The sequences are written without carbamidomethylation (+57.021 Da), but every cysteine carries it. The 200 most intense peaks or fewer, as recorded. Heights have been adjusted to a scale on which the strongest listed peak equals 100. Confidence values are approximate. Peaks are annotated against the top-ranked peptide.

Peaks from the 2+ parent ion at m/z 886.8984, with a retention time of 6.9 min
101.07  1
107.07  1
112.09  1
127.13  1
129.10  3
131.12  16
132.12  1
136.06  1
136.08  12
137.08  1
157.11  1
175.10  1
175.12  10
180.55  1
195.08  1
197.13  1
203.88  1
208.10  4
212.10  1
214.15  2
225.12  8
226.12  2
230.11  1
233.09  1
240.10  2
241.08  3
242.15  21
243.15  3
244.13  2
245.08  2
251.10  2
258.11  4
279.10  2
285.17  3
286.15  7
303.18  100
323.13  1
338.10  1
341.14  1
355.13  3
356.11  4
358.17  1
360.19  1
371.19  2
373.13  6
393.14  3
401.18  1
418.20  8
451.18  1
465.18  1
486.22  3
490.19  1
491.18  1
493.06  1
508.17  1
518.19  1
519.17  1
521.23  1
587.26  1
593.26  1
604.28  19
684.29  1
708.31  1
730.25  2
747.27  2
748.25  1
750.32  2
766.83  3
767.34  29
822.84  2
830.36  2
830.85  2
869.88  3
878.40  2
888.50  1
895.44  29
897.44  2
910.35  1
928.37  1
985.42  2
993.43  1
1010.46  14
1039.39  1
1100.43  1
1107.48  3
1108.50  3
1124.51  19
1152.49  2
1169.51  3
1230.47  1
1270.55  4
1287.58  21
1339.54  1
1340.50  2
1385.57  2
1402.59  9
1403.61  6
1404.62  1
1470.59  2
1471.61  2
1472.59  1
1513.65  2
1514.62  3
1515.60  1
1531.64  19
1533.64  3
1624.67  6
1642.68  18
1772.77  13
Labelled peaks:
175.12: y1
303.18: y2
418.20: y3
604.28: y4
767.34: y5
895.44: y6
1010.46: y7
1124.51: y8
1287.58: y9
1402.59: y10
1531.64: y11
830.36: y12^2
242.15: b2
371.19: b3
486.22: b4
1169.51: b9
1470.59: b11
157.11: y1-H2O
285.17: y2-H2O
286.15: y2-NH3
401.18: y3-NH3
587.26: y4-NH3
750.32: y5-NH3
878.40: y6-NH3
993.43: y7-NH3
1107.48: y8-NH3
1270.55: y9-NH3
1385.57: y10-NH3
1513.65: y11-H2O
1514.62: y11-NH3
1642.68: y12-NH3
225.12: b2-NH3
1152.49: b9-NH3
214.15: a2
230.11: internal-QE-CO
240.10: internal-QE-H2O
244.13: internal-DK
245.08: internal-ED
251.10: internal-DY-CO
258.11: internal-QE
279.10: internal-DY
355.13: internal-QED-H2O
358.17: internal-NDK
373.13: internal-QED
393.14: internal-DYN
465.18: internal-YWD
508.17: internal-DYND
521.23: internal-YNDK
101.07: immonium Q
112.09: immonium R-NH3
136.08: immonium Y
137.08: immonium Y M+1
243.15: b2 M+1
1403.61: y10 M+1
Putative peptide: IQEDYNDKYWDQR
Probability correct: 99%
Modifications: none
Chemical formula: C78H109N21O27
Calculated monoisotopic mass: 1771.7802 Da
Intensity explained: 79%
Cleavages seen: 12 of 12
Observed mass: 1771.782 Da
Order taken from the database: none

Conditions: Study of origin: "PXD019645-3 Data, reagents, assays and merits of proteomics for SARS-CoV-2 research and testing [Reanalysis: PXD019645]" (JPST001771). Sample details: material: cells. Cleavage enzyme: trypsin. The instrument in this experiment was Orbitrap Fusion Lumos.